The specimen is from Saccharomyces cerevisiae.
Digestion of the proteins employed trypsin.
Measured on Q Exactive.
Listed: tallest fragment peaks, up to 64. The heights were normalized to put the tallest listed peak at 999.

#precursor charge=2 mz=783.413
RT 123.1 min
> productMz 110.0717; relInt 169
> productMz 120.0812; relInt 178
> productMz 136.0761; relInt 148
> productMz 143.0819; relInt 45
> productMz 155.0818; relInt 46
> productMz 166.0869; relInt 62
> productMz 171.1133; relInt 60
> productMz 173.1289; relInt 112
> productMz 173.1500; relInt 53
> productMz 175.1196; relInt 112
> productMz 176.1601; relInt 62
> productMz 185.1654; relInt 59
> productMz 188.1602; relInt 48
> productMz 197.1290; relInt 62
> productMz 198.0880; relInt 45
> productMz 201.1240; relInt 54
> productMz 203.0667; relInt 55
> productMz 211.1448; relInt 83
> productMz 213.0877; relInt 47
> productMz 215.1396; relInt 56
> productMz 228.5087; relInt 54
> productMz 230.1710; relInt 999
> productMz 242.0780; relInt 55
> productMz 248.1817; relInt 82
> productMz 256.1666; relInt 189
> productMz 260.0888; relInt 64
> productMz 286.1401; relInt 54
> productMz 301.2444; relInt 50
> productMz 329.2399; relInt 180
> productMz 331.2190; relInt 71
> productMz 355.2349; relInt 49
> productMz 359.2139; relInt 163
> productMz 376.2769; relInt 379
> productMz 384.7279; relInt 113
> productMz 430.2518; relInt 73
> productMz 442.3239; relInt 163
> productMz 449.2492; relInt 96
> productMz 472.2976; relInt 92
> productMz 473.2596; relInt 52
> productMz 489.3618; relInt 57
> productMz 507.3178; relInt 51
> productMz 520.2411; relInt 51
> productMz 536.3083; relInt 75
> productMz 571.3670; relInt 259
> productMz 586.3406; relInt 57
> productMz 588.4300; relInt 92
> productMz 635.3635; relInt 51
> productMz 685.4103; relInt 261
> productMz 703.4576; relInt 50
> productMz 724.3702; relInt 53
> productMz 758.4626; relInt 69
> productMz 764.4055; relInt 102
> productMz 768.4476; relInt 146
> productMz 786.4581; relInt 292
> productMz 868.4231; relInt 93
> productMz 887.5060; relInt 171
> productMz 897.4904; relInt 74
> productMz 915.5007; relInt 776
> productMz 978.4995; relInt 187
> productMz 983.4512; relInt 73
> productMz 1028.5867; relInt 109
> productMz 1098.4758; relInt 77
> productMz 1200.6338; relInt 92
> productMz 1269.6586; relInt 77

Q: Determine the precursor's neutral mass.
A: A neutral mass of 1564.811 Da follows from (m/z − 1.00728) × 2.

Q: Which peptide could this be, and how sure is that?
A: [TMT6plex]-VLENTEIGDSIF [0.99]

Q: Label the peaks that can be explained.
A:
120.0812,F immonium
166.0869,y1
230.1710,intact tag
242.0780,internal GDS-H2O
260.0888,internal GDS
286.1401,internal IGD
301.2444,a1
329.2399,b1
442.3239,b2
520.2411,y5-H2O
571.3670,b3
685.4103,b4
758.4626,a5
768.4476,b5-H2O
786.4581,b5
887.5060,a6
897.4904,b6-H2O
915.5007,b6
1028.5867,b7
1200.6338,b9
1269.6586,b10-H2O

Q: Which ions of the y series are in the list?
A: y1.

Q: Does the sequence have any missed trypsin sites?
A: None present.

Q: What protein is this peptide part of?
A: Phosphoglycerate kinase (PGK1, P00560), residues 245 to 256.

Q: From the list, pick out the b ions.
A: b1, b2, b3, b4, b5, b6, b7 and b9.